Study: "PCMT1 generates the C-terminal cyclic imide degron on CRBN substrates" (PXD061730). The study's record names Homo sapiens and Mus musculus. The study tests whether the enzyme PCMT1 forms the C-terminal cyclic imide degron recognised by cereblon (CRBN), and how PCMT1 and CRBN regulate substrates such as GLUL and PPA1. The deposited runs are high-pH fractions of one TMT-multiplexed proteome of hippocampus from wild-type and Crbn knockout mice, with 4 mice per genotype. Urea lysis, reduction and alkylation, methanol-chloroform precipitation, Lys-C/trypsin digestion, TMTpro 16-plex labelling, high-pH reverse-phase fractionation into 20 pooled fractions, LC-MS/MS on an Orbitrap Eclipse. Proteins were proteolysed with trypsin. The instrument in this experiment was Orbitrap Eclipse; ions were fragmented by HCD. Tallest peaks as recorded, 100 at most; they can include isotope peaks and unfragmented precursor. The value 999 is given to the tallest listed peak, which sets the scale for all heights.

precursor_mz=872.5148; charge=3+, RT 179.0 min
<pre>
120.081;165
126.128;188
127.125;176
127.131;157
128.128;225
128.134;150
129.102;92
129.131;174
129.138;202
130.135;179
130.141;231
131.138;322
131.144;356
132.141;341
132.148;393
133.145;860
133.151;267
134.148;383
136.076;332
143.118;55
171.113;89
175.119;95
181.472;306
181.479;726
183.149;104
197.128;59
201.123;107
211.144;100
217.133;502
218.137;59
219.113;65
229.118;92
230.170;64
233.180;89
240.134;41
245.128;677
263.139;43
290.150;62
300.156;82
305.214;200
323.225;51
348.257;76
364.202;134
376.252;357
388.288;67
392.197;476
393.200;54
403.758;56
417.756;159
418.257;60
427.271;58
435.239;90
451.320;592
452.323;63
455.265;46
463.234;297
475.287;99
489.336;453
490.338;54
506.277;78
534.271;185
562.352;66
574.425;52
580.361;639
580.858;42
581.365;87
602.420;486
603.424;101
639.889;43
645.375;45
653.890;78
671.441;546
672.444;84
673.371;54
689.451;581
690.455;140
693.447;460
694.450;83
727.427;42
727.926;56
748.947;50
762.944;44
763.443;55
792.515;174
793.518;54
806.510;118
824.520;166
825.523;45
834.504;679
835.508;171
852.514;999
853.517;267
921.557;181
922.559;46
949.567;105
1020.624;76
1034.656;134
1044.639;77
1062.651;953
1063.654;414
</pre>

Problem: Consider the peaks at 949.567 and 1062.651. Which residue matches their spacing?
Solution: With a residue mass of 113.084, leucine or isoleucine (L/I) matches the gap of 113.084.

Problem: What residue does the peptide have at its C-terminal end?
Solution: The residue is lysine (K).

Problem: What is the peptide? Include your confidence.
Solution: [TMTpro]-ALLSYPLPFFAAVEVLEK[TMTpro], 99%

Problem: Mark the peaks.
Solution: 852.514 -> b5, 1062.651 -> b7, 133.145 -> reporter ion, 834.504 -> b5-H2O, 245.128 -> internal PF, 580.361 -> y2, 451.320 -> y1, 689.451 -> b4, 671.441 -> b4-H2O, 217.133 -> internal PF-CO, 602.420 -> b3, 392.197 -> internal PFF, 693.447 -> y3, 489.336 -> b2, 1063.654 -> b7 M+1, 132.148 -> reporter ion, 134.148 -> reporter ion, 376.252 -> b1, 131.144 -> reporter ion, 132.141 -> reporter ion, 136.076 -> Y immonium, 131.138 -> reporter ion, 463.234 -> internal PFFA, 133.151 -> reporter ion, 853.517 -> b5 M+1, 130.141 -> reporter ion, 128.128 -> reporter ion, 129.138 -> reporter ion, 305.214 -> tag ion, 126.128 -> reporter ion, 534.271 -> internal PFFAA, 921.557 -> y5, 130.135 -> reporter ion, 127.125 -> reporter ion, 792.515 -> y4, 129.131 -> reporter ion, 835.508 -> b5-H2O M+1, 824.520 -> a5, 120.081 -> F immonium, 127.131 -> reporter ion, 128.134 -> reporter ion, 690.455 -> b4 M+1, 1034.656 -> a7, 201.123 -> internal LS, 949.567 -> b6, 183.149 -> internal PL-CO, 603.424 -> b3 M+1, 211.144 -> internal PL, 229.118 -> internal VE, 171.113 -> internal AV, 581.365 -> y2 M+1, 672.444 -> b4-H2O M+1, 694.450 -> y3 M+1, 300.156 -> internal AVE, 1044.639 -> b7-H2O, 1020.624 -> y6, 348.257 -> a1, 562.352 -> y2-H2O, 219.113 -> internal FA, 452.323 -> y1 M+1, 290.150 -> internal FAA, 218.137 -> internal PF-CO M+1, 143.118 -> internal AV-CO, 393.200 -> internal PFF M+1, 673.371 -> internal PLPFFA, 490.338 -> b2 M+1, 793.518 -> y4 M+1, 574.425 -> a3, 455.265 -> internal PLPF, 922.559 -> y5 M+1, 825.523 -> a5 M+1

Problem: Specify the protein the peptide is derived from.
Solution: Vesicular inhibitory amino acid transporter (SLC32A1, Q9H598, Homo sapiens), residues 390 to 407; the same sequence is also encoded elsewhere (other genes: 1).

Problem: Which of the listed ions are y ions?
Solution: y1, y2, y3, y4, y5 and y6.

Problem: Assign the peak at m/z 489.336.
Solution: m/z 489.336 corresponds to b2, i.e. the first 2 residues (AL), charge 1+.

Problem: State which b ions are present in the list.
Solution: b1, b2, b3, b4, b5, b6 and b7.